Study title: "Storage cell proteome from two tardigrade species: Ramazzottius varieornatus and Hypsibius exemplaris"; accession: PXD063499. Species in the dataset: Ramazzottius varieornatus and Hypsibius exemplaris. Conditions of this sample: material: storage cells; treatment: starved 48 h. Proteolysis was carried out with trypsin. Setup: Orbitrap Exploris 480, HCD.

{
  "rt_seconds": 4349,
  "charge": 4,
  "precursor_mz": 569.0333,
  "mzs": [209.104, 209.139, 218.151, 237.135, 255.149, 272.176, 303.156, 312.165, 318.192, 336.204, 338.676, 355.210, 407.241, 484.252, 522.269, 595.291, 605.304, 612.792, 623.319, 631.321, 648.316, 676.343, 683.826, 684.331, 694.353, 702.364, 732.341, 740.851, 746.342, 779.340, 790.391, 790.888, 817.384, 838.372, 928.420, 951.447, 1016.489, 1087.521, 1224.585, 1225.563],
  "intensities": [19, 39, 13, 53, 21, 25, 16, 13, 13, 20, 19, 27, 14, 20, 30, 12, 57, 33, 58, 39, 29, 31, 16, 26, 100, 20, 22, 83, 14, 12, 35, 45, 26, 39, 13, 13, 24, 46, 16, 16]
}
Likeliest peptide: HVVADTAVNAAHAAQDAFEHAK - 99%
Mods: none; Molecular formula: C98H149N31O32; Monoisotopic mass: 2272.0985 Da; Error: +2.5 ppm; Bonds covered: 18 of 21; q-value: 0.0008; Protein: LEA5 (RvY_18026-1, A0A1D1W653); Species: Ramazzottius varieornatus
Interpreted peaks:
209.10,int(AH)
209.14,a2+
218.15,y2+
237.14,b2+
303.16,b6-H2O++
312.17,b6++
318.19,b3-H2O+
336.20,b3+
338.68,b7-H2O++
355.21,y3+
407.24,b4+
484.25,y4+
522.27,b5+
605.30,b6-H2O+
612.79,y11++
623.32,b6+
631.32,y5+
648.32,y12++
676.34,b7-H2O+
683.83,y13++
684.33,y13++ isotope
694.35,b7+
702.36,y6+
732.34,y14-NH3++
740.85,y14++
790.39,y15++
790.89,y15++ isotope
817.38,y7+
928.42,y8-NH3+
951.45,b19-NH3++
1016.49,y9+
1087.52,y10+
1224.59,y11+